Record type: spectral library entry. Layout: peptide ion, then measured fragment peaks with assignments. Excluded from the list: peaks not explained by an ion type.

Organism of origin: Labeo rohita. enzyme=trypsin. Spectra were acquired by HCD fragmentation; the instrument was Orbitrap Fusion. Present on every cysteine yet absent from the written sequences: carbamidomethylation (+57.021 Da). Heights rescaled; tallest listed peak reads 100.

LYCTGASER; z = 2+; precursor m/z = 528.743
133.042 14 immonium C(cam)
136.075 51 immonium Y
175.118 17 y1
249.158 63 a2
277.153 14 b2
390.668 5 y7²⁺
391.188 5 y3
437.183 4 b3
462.226 4 y4
519.252 46 y5
602.283 29 y6-H2O
620.296 53 y6
762.317 5 y7-H2O
763.303 5 y7-NH3
780.324 100 y7
943.384 17 y8
Match confidence: 99%